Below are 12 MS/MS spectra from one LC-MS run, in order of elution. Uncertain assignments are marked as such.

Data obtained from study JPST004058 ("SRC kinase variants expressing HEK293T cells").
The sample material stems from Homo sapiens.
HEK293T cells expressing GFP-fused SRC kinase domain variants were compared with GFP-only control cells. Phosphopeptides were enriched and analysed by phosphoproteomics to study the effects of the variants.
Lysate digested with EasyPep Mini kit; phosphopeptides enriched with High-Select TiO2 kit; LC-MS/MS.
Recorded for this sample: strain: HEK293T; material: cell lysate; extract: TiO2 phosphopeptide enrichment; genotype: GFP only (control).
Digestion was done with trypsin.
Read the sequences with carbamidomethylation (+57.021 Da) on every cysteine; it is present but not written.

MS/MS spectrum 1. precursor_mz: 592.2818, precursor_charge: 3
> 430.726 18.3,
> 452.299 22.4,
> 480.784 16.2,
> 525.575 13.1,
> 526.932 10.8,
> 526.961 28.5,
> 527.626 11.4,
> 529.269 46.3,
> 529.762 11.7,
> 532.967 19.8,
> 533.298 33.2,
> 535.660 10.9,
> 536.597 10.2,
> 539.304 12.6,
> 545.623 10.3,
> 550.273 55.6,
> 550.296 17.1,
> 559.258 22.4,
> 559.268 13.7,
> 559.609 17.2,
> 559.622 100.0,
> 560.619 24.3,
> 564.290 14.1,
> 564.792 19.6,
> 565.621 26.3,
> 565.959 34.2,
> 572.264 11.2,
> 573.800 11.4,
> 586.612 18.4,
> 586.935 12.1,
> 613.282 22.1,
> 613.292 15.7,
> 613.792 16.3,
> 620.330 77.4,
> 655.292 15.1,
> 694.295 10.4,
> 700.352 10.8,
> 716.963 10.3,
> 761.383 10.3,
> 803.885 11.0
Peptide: VLRT[Phospho]PGRQS[Phospho]PGPGHR
Conf.: 90%
Explained intensity: 47%
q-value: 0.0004
Peak assignments: b(7)^2+ 430.73, b(4)-H3PO4 452.30, b(9)-H3PO4^2+ 529.27, b(4) 550.27, y(14)^3+ 559.26, prec-H3PO4^3+ 559.62, y(11)-H3PO4^2+ 564.29, y(11)-H3PO4^2+ iso1 564.79, y(11)^2+ 613.28, y(6) 620.33, b(11)^2+ 655.29

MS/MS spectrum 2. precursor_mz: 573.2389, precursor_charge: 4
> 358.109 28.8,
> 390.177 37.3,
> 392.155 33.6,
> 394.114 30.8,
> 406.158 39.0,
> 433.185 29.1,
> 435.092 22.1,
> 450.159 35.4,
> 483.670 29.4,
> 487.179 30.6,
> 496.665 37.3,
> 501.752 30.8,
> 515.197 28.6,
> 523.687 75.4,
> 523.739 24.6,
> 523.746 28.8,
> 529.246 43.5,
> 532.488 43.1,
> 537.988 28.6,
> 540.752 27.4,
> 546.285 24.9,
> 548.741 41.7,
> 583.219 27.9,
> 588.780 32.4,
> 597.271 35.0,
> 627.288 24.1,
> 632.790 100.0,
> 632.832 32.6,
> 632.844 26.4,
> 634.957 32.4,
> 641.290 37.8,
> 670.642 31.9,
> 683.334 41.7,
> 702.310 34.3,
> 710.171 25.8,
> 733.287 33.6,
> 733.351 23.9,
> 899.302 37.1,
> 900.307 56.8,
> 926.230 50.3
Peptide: DS[Phospho]STMSHTVAGGGSGDHSHQVR
Conf.: 20%
Lower-ranked matches: DSSTMS[Phospho]HTVAGGGSGDHSHQVR, probability 15%; DSS[Phospho]TMSHTVAGGGSGDHSHQVR, probability 10%; DSST[Phospho]MSHTVAGGGSGDHSHQVR, probability 10%; anything else, probability 45%
The doubt is over which residue is modified.
Peak assignments, taking the likeliest candidate: prec-H3PO4^4+ 548.74, y(12)^2+ 597.27, y(13)^2+ 632.79

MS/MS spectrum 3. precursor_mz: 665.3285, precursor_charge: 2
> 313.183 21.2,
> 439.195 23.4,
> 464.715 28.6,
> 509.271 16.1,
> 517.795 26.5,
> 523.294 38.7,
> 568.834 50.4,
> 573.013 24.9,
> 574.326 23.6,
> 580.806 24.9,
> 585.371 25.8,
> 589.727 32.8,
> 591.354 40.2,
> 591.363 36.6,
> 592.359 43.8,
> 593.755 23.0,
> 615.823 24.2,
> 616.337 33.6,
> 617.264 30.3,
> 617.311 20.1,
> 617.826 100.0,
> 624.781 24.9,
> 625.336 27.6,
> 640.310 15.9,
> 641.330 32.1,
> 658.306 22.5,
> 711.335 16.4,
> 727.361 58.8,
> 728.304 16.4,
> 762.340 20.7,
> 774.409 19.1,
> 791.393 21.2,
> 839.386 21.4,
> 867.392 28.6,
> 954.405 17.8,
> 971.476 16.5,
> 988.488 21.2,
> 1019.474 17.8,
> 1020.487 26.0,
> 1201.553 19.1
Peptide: KETVNS[Phospho]PAIYK
Conf.: 95%
Lower-ranked matches: KET[Phospho]VNSPAIYK, probability 5%
The doubt is over which residue is modified.
Explained intensity: 19%
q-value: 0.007
Peak assignments, taking the likeliest candidate: y(5)-NH3 574.33, y(5) 591.35, prec-H3PO4^2+ 616.34, b(6)-H3PO4 641.33, y(7)-H3PO4 774.41, y(8) 971.48, b(9) 1020.49, y(10) 1201.55

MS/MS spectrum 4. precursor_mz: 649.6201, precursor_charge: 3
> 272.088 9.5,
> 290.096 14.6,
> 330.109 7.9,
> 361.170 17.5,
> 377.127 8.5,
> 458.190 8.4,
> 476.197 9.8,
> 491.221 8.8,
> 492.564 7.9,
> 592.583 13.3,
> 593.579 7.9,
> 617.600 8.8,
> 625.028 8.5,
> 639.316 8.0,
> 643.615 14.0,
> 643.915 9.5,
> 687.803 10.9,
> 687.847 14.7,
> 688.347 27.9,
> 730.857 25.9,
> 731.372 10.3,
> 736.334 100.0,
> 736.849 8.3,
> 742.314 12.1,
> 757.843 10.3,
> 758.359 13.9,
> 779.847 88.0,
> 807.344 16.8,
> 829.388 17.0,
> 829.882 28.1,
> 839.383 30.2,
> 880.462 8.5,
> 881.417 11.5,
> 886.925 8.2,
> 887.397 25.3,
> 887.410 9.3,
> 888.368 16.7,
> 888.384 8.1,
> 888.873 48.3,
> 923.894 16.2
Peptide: SSDVSPPLGQHETGGS[Phospho]PSK
Conf.: 60%
Lower-ranked matches: SSDVSPPLGQHETGGSPS[Phospho]K, probability 15%; SSDVSPPLGQHET[Phospho]GGSPSK, probability 15%
The doubt is over which residue is modified.
Peak assignments, taking the likeliest candidate: b(3)-H2O 272.09, b(3) 290.10, b(5)-H2O 458.19, b(5) 476.20, prec-H2O^3+ 643.62, y(13)^2+ 687.80, y(15)-H3PO4^2+ 730.86, y(14)^2+ 736.33, y(15)^2+ 779.85, y(16)^2+ 829.39, y(9)-H3PO4 881.42

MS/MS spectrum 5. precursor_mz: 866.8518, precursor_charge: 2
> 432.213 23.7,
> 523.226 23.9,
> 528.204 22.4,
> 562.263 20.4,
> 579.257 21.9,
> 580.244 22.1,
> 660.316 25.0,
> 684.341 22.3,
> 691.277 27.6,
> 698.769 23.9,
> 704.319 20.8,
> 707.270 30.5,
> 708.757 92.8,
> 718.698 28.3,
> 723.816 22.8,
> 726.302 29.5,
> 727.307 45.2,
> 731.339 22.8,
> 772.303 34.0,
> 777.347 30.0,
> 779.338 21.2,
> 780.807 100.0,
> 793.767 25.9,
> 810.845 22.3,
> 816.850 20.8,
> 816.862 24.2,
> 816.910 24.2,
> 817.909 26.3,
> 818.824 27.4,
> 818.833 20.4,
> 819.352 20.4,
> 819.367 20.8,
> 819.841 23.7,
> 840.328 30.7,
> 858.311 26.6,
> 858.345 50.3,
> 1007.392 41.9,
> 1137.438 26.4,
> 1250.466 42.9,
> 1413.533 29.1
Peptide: TAFYNEDDSEEEQR
Conf.: 90%
Explained intensity: 39%
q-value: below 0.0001
Peak assignments: y(3) 432.21, b(5)-H2O 579.26, b(5)-NH3 580.24, y(11)-NH3^2+ 698.77, y(11)^2+ 707.27, b(6) 726.30, y(12)-NH3^2+ 772.30, y(6) 777.35, y(12)^2+ 780.81, prec-NH3^2+ 858.35, y(8) 1007.39, y(10) 1250.47, y(11) 1413.53

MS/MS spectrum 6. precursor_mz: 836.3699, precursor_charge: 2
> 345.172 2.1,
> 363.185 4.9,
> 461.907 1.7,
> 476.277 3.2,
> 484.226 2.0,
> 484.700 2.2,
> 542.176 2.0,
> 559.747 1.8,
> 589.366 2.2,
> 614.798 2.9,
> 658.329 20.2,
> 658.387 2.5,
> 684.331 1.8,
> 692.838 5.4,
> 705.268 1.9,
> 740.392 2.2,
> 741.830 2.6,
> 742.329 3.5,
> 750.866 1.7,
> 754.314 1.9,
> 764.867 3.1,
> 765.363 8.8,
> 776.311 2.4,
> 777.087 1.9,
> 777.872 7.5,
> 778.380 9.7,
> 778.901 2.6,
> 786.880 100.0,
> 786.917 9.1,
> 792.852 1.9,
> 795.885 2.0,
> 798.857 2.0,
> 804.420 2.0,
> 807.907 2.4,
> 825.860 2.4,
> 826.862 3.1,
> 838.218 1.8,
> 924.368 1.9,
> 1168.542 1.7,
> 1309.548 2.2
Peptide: STS[Phospho]PRDDEDIISEK
Conf.: 85%
Lower-ranked matches: anything else, probability 15%
Explained intensity: 6%
Peak assignments: y(4) 476.28, y(5) 589.37, y(12)^2+ 742.33, b(13)-H2O^2+ 754.31, y(13)^2+ 792.85, b(11) 1309.55

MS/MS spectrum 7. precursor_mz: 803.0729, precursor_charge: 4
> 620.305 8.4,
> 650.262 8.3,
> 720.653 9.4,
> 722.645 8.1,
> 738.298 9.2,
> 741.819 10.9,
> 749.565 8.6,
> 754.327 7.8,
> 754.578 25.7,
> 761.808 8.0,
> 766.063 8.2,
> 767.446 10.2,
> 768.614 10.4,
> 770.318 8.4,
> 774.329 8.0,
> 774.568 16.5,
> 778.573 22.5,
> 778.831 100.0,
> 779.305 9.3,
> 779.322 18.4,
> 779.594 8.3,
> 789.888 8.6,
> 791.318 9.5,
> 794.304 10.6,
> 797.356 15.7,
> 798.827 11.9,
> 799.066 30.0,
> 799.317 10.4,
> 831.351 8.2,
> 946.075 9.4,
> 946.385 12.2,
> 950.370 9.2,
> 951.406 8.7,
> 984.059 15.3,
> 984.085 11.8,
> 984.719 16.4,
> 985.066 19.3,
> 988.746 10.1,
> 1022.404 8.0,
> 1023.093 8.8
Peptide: MQNT[Phospho]DDEERPQLSDDERQQLS[Phospho]EEEK
Conf.: 25%
Lower-ranked matches: MQNTDDEERPQLS[Phospho]DDERQQLS[Phospho]EEEK, probability 25%; MQNT[Phospho]DDEERPQLS[Phospho]DDERQQLSEEEK, probability 10%; anything else, probability 40%
The doubt is over which residue is modified.
Peak assignments, taking the likeliest candidate: y(23)^4+ 738.30, prec-H3PO4^4+ 778.57, prec-NH3^4+ 798.83, b(19)^3+ 799.32, y(23)^3+ 984.06

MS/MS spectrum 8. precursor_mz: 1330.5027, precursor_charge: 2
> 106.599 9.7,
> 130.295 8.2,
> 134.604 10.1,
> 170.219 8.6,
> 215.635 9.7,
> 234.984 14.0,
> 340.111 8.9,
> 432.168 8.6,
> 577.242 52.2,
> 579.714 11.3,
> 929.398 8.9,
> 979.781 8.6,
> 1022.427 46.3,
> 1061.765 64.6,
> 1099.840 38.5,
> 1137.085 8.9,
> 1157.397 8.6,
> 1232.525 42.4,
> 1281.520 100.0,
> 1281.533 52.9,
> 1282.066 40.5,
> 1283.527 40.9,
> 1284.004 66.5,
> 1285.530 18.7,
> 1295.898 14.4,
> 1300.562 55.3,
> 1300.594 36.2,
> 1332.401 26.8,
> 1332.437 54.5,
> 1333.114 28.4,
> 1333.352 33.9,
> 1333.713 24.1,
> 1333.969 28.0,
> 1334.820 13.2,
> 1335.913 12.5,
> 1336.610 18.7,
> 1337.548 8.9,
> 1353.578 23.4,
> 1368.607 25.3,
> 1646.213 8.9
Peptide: RLPALS[Phospho]HS[Phospho]EGEEDEDEEEDEGK
Conf.: 60%
Lower-ranked matches: anything else, probability 40%
Peak assignments: y(5) 577.24, b(8) 1022.43, prec-H3PO4^2+ 1281.52, b(11) 1337.55, b(12)-H3PO4 1368.61

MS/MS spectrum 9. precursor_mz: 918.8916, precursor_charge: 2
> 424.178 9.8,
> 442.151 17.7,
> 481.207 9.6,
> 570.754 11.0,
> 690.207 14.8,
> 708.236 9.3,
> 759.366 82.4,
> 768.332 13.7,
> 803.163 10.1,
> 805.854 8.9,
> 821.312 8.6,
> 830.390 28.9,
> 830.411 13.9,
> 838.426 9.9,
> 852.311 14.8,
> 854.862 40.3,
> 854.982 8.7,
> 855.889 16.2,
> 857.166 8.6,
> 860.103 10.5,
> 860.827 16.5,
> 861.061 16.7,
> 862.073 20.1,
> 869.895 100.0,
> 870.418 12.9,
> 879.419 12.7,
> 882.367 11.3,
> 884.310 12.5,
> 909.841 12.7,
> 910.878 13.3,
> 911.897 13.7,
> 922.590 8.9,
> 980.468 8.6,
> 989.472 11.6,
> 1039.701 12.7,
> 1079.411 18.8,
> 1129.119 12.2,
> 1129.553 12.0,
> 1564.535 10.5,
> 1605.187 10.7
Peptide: GAPES[Phospho]GEEGLAPDSEVGR
Conf.: 90%
Explained intensity: 35%
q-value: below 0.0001
Peak assignments: b(6)-H3PO4 481.21, y(7) 759.37, y(16)^2+ 854.86, prec-H3PO4^2+ 869.90, y(11) 1129.55

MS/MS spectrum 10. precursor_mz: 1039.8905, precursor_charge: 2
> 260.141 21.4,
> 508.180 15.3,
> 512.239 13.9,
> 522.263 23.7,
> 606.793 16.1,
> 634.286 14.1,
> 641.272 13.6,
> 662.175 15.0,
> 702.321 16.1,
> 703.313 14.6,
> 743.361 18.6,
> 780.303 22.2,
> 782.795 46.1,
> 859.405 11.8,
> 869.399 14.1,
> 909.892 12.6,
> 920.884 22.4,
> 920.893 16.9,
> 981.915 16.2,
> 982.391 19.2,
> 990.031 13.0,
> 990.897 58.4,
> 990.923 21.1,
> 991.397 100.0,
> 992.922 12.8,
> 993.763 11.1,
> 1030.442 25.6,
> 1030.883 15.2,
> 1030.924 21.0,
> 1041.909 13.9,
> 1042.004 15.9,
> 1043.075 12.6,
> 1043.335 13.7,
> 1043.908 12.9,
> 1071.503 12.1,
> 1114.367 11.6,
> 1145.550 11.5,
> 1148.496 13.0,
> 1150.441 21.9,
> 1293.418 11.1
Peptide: KMADTSS[Phospho]MDEDFESDYK
Conf.: 80%
Lower-ranked matches: anything else, probability 20%
Peak assignments: b(2) 260.14, y(4) 512.24, b(6) 634.29, y(5) 641.27, b(7)-H3PO4 703.31, prec-H3PO4^2+ 990.90, prec-H3PO4^2+ iso1 991.40, prec-H2O^2+ 1030.88

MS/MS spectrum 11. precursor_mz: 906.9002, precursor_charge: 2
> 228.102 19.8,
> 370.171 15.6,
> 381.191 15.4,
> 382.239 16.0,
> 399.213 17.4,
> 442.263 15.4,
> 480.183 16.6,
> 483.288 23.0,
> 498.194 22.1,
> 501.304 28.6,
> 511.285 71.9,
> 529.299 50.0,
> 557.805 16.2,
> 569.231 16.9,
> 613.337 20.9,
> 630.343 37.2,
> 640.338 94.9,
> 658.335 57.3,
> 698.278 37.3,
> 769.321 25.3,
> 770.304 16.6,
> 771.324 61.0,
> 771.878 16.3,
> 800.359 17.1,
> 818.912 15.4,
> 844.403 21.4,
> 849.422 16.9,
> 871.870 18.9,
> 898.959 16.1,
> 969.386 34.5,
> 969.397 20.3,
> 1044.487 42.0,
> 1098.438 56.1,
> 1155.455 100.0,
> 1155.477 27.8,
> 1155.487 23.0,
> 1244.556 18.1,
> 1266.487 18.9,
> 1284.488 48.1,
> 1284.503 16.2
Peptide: ASLGSLEGEAEAEASS[Phospho]PK
Conf.: 80%
Lower-ranked matches: ASLGSLEGEAEAEAS[Phospho]SPK, probability 15%
The doubt is over which residue is modified.
Peak assignments, taking the likeliest candidate: y(4)-H2O 480.18, y(4) 498.19, a(6) 501.30, b(6)-H2O 511.29, b(6) 529.30, y(5) 569.23, a(7) 630.34, b(7)-H2O 640.34, b(7) 658.34, y(6) 698.28, y(7) 769.32, y(15)^2+ 771.32, b(9) 844.40, y(9) 969.40, b(11) 1044.49, y(10) 1098.44, y(11) 1155.46, b(13) 1244.56, y(12)-H2O 1266.49, y(12) 1284.50

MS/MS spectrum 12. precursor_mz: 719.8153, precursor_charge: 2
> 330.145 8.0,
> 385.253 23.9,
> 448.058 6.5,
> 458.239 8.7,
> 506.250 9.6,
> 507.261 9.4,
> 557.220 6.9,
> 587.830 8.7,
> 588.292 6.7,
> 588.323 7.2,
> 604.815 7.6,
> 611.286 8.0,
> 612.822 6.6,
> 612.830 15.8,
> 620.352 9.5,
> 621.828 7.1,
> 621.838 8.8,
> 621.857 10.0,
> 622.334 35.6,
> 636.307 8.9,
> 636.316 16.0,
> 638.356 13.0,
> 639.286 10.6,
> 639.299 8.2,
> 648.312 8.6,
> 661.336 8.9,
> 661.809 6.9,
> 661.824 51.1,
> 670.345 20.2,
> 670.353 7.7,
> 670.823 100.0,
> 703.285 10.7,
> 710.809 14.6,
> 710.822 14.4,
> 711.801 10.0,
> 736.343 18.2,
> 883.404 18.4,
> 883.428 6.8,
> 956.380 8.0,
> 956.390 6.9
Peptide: S[Phospho]PYKFPSS[Phospho]PLR
Conf.: 90%
Lower-ranked matches: S[Phospho]PYKFPS[Phospho]SPLR, probability 10%
The doubt is over which residue is modified.
Explained intensity: 45%
Peak assignments, taking the likeliest candidate: b(3)-H3PO4 330.15, y(3) 385.25, b(4)-H3PO4 458.24, y(8)^2+ 506.25, y(10)^2+ 636.32, y(6)-H3PO4 638.36, y(5) 639.29, prec-H3PO4^2+ 670.82, b(5) 703.29, prec-H2O^2+ 710.81, y(6) 736.34, y(7) 883.40, b(8)-H3PO4 956.39